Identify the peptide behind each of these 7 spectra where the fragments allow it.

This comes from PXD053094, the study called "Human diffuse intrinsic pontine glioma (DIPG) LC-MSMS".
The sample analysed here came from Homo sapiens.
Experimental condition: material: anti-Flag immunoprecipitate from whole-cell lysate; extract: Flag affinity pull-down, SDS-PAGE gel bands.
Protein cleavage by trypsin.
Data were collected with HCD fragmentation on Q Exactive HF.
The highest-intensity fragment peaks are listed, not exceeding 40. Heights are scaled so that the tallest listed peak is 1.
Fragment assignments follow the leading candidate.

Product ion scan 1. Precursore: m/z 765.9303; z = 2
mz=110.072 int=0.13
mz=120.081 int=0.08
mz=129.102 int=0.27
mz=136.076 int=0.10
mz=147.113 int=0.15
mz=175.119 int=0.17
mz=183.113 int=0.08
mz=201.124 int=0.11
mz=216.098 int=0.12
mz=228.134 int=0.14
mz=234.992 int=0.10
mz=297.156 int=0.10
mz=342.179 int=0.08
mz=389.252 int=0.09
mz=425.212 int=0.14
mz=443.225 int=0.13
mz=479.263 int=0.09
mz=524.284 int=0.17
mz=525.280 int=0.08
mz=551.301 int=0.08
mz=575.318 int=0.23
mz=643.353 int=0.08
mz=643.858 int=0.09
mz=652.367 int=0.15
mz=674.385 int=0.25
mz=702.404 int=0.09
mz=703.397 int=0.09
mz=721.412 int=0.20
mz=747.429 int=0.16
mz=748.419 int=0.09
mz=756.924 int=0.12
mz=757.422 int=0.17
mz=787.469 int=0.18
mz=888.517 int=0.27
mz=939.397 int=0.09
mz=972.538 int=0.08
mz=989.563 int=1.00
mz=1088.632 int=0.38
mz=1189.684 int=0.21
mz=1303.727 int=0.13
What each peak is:
- 989.56: y8
- 1088.63: y9
- 129.10: y1-H2O
- 888.52: y7
- 674.39: y5
- 575.32: y4
- 1189.68: y10
- 721.41: y13-H2O^2+
- 787.47: y6
- 757.42: parent-NH3^2+
- 524.28: b6-H2O
- 147.11: y1
- 652.37: y11^2+
- 425.21: b5-H2O
- 228.13: b3
- 1303.73: y11
- 443.23: b5
- 216.10: internal NT
- 756.92: parent-H2O^2+
- 201.12: internal TV
- 389.25: y3
- 643.86: y11-NH3^2+
- 342.18: b4
- 183.11: internal TV-H2O
- 972.54: y8-NH3
Top candidate: AGVNTVTTLVE[Carbamidomethyl]NKK
Probability correct: 75%

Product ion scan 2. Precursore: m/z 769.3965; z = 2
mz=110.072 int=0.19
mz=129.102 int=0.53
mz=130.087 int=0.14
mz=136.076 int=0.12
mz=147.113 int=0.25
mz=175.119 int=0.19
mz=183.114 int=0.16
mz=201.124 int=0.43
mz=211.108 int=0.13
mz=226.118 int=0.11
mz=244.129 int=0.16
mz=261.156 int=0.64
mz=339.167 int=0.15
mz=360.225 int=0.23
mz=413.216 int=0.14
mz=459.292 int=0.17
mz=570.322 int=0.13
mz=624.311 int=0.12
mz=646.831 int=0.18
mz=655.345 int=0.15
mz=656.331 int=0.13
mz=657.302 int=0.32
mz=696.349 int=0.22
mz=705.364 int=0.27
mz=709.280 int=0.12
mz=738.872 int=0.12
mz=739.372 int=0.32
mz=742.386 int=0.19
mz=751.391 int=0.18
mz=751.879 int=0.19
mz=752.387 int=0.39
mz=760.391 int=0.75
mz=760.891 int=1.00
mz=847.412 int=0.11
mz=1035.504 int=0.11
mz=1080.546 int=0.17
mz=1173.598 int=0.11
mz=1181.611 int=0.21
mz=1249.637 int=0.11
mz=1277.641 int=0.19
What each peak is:
- 760.89: parent-NH3^2+
- 760.39: parent-H2O^2+
- 261.16: y2
- 129.10: y1-H2O
- 201.12: a2
- 147.11: y1
- 360.23: y3
- 696.35: b12^2+
- 1181.61: y10
- 1277.64: b11
- 646.83: y11-NH3^2+
- 459.29: y4
- 1080.55: y9
- 244.13: y2-NH3
- 339.17: b3-H2O
- 655.35: y11^2+
- 130.09: y1-NH3
- 211.11: b2-H2O
- 570.32: y5-H2O
- 709.28: b6
- 1249.64: a11
Top candidate: EVQTNDLKEVVNK and a sodium ion in place of a proton (+21.982 Da), position not fixed by the fragments
Probability correct: 90%

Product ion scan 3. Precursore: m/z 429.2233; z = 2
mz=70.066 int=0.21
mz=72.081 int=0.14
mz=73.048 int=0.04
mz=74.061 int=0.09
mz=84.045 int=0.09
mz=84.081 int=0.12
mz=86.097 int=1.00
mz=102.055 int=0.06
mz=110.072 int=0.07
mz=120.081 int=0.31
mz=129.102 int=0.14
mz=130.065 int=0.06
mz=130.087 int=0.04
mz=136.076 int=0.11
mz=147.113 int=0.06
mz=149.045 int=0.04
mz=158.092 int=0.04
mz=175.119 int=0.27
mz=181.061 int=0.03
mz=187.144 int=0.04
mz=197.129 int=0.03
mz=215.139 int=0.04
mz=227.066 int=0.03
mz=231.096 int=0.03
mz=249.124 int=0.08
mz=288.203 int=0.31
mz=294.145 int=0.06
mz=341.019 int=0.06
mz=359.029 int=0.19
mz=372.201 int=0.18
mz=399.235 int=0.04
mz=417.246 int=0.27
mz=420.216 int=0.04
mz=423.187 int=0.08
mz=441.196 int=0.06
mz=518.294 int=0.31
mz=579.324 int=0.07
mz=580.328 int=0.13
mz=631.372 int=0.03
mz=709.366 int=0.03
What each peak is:
- 86.10: Imm-L/I
- 288.20: y2
- 518.29: y4
- 175.12: y1
- 417.25: y3
- 84.05: Imm-E-H2O
- 74.06: Imm-T
- 423.19: b4-H2O
- 102.06: a1
- 441.20: b4
- 399.24: y3-H2O
- 420.22: parent-H2O^2+
- 158.09: y1-NH3
- 215.14: internal LT
- 187.14: internal LT-CO
- 227.07: b2
- 631.37: y5
- 197.13: internal LT-H2O
- 231.10: internal TE
Top candidate: ED[Dehydrated]LTEIR
Probability correct: 60%
Next best: E[Dehydrated]DLTEIR [25%]
Same sequence; the site is what is uncertain.

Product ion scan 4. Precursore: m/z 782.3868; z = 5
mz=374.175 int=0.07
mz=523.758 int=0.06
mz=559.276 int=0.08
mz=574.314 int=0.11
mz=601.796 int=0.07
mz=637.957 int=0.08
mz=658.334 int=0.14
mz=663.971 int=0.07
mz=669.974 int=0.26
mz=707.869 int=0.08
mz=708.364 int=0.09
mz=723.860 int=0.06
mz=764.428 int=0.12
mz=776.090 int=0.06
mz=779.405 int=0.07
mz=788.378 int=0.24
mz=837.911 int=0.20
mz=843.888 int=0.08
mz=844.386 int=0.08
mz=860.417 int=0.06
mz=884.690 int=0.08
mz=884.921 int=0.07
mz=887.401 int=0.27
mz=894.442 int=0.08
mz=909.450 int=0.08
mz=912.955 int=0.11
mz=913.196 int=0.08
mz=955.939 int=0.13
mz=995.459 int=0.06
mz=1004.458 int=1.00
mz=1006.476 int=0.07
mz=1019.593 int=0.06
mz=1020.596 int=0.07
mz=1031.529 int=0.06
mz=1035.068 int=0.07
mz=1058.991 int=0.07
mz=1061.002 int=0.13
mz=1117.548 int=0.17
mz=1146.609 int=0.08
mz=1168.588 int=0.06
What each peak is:
- 1004.46: y16^2+
- 887.40: y14^2+
- 669.97: y16^3+
- 788.38: b14^2+
- 837.91: b15^2+
- 1117.55: b10
- 1061.00: y17^2+
- 955.94: y15^2+
- 574.31: y4
- 844.39: y13^2+ isotope
- 559.28: b10^2+
- 909.45: b8
- 843.89: y13^2+
- 374.18: b3
- 723.86: b13^2+
- 523.76: b9^2+
- 995.46: y16-H2O^2+
Top candidate: MEIVDHALHALTDEVIIPHSGWEREPNEDC[Carbamidomethyl]K[Methyl]PR
Probability correct: 25%

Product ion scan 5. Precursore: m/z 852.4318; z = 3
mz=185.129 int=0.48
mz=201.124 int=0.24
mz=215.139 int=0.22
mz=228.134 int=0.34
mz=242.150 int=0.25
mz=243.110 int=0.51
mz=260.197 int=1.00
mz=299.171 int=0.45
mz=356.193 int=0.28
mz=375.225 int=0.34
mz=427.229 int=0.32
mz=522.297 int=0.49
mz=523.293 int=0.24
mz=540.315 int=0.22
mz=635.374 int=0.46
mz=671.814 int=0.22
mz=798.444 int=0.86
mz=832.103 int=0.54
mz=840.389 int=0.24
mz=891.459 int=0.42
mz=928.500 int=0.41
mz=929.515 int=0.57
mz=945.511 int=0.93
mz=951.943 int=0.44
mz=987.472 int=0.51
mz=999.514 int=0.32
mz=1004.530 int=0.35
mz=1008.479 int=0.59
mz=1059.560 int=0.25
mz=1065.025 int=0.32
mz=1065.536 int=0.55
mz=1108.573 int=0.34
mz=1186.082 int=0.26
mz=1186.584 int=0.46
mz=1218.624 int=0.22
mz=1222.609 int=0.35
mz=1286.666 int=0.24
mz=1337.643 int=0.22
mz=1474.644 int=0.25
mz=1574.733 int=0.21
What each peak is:
- 260.20: y2
- 945.51: y7
- 798.44: y6
- 1008.48: y16^2+
- 1065.54: y17^2+ isotope
- 243.11: internal NQ
- 522.30: y4
- 185.13: b2
- 635.37: y5
- 1186.58: y19^2+ isotope
- 299.17: b3
- 951.94: y15^2+
- 1222.61: y9
- 375.23: y3
- 1108.57: y8
- 427.23: b4
- 1065.03: y17^2+
- 356.19: internal NQL
- 1186.08: y19^2+
- 1474.64: y11
- 242.15: internal QL
- 523.29: b5-NH3
- 1337.64: y10
- 540.32: b5
- 1218.62: b11
- 215.14: internal LT
Top candidate: LANQLLTDLVDDNYFYLFDLK, carrying a sodium ion in place of a proton (+21.982 Da) at an undetermined site
Probability correct: 90%

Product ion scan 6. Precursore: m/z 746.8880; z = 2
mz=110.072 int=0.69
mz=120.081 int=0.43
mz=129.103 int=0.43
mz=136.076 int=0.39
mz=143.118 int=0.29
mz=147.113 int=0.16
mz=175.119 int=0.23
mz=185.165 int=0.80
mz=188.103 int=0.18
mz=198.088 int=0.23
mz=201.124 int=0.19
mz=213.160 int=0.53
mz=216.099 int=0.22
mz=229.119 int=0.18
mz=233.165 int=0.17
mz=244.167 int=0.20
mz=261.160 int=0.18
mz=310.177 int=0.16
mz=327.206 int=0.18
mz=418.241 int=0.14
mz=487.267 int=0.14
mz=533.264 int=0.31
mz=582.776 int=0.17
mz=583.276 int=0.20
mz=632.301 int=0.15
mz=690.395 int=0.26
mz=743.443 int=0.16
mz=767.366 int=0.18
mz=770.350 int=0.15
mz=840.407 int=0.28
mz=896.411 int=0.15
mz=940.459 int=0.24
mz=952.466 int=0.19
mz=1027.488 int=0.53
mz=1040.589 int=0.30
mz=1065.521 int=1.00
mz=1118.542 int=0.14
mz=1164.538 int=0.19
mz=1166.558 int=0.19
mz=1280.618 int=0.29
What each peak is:
- 1065.52: y8
- 185.17: a2
- 213.16: b2
- 129.10: y1-H2O
- 136.08: Imm-Y
- 533.26: y8^2+
- 1280.62: y10
- 840.41: y6
- 1166.56: y9
- 327.21: b3
- 147.11: y1
- 310.18: y2
- 632.30: y10-NH3^2+
Top candidate: IVNTPQGC[Propionamide]LWYK
Probability correct: 70%

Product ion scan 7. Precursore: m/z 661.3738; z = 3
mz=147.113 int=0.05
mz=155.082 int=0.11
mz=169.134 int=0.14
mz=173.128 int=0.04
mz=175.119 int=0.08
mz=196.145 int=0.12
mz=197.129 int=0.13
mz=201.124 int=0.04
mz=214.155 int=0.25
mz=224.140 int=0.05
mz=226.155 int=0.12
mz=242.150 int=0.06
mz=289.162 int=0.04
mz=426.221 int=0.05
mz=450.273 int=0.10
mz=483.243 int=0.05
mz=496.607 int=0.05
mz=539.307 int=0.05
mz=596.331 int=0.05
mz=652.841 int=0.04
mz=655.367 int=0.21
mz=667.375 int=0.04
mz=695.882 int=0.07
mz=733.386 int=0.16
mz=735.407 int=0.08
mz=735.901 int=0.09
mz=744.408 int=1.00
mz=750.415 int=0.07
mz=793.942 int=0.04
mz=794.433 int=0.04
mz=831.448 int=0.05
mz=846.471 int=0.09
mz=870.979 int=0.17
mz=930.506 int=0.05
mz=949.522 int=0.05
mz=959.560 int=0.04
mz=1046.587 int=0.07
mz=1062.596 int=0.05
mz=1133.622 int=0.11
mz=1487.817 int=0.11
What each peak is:
- 744.41: y13^2+
- 214.16: a2
- 655.37: parent-H2O^3+
- 870.98: y16^2+
- 733.39: y5
- 169.13: internal PV-CO
- 197.13: internal PV
- 1133.62: y9
- 155.08: internal GP
- 1487.82: y13
- 846.47: y6
- 735.90: y13-NH3^2+
- 735.41: y13-H2O^2+
- 175.12: y1
- 1046.59: y8
- 695.88: y12^2+
- 242.15: b2
- 224.14: b2-H2O
- 539.31: y4
- 426.22: y3
- 667.38: y11^2+
- 289.16: y2
- 793.94: y14^2+
- 173.13: internal SL-CO
- 201.12: internal SL
- 959.56: y7
Top candidate: QIGPVPGSLSSLLH[Carbamidomethyl]LHNR
Probability correct: 45%
Next best: QIGPVPGSLSSLLHLH[Carbamidomethyl]NR [25%]
Same sequence; the site is what is uncertain.